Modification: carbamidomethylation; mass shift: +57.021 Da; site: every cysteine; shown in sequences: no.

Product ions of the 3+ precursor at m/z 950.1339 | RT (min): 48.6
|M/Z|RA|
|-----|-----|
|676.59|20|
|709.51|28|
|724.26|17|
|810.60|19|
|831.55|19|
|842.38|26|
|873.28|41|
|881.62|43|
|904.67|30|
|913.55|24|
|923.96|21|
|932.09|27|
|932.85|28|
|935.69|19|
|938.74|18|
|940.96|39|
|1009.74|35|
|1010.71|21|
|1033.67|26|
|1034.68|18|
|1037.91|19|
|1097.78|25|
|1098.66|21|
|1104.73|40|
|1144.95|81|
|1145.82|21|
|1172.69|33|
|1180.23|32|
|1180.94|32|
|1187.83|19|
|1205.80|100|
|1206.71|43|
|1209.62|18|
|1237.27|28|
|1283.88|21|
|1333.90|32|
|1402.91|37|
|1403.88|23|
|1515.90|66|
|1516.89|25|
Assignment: [Gln->pyro-Glu]-QARQEITAAGYTELKTAEEVDEALTK - 99%
PTMs: cyclisation to pyroglutamate on the N-terminus
Molecular formula: C122H198N32O46
Calculated mass: 2847.4138 Da
Mass error: -11.9 ppm
Bond coverage: 15 of 25
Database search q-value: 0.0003
Protein match: Bacilliredoxin BrxB (brxB, P54534)
Residues: 15-40
Measured neutral mass: 2847.380 Da
Stretches of unproven order: A2-I6, A9-G10, T12-E13, E22-K26
Matched peaks: 676.59 y6; 904.67 y8; 1033.67 y9; 1104.73 y10; 1205.80 y11; 1333.90 y12; 724.26 y13++; 913.55 y25+++; 709.51 b6; 810.60 b7; 881.62 b8; 1009.74 b10; 1172.69 b11; 1402.91 b13; 1515.90 b14; 873.28 b16++; 1037.91 b19++; 1144.95 b21++; 1187.83 y11-H2O; 935.69 b9-NH3; 1010.71 b10 isotope; 1034.68 y9 isotope; 1206.71 y11 isotope; 1403.88 b13 isotope; 1516.89 b14 isotope

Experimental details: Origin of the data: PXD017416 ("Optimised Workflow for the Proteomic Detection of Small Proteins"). Derived from Bacillus subtilis subsp. subtilis str. 168. Sample details: strain: 168 trp+; material: cells (intracellular proteins); extract: Arg-C digest; method: LTQ Orbitrap Elite, CID. Frag. method: CID. MS2 resolution: low (0.5 m/z tolerance).